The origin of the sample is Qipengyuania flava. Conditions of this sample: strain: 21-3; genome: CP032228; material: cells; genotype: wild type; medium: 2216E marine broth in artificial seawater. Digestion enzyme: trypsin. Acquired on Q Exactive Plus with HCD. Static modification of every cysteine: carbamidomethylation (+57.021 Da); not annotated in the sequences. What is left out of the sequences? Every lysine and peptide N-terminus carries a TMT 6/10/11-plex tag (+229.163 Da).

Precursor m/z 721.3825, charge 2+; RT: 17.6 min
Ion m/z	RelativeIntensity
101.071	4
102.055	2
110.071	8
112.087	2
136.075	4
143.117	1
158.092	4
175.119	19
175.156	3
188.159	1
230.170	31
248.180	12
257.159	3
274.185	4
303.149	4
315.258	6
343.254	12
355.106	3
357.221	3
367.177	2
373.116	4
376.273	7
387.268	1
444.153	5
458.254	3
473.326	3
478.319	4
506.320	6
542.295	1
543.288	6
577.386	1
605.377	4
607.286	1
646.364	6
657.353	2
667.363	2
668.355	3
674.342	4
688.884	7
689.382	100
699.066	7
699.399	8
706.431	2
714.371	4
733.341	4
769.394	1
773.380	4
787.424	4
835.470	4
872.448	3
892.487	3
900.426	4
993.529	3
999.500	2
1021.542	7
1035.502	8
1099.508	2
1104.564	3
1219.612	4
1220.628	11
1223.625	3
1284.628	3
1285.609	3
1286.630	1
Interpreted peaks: 175.119 y1 +R, 274.185 y2 +V, 607.286 y5 +GEM(ox), 1099.508 y9, 343.254 b1 +L, 506.320 b2 +Y, 605.377 b3 +V, 706.431 b4 +T, 835.470 b5 +E, 892.487 b6 +G, 1021.542 b7 +E, 158.092 y1-NH3, 257.159 y2-NH3, 357.221 y3-CH4SO, 543.288 y5-CH4SO, 773.380 y7-CH4SO, 872.448 y8-CH4SO, 1035.502 y9-CH4SO, 315.258 a1, 478.319 a2, 577.386 a3, 689.382 prec-CH4SO++, 102.055 immonium E, 112.087 immonium R-NH3, 136.075 immonium Y, 230.170 tag ion
ID: LYVTEGEM(ox)VR
Reliability: 99%
Chemical formula: C60[13C]4H105N14[15N]O20S; Calculated mass: 1440.7486 Da; Error: +1.3 ppm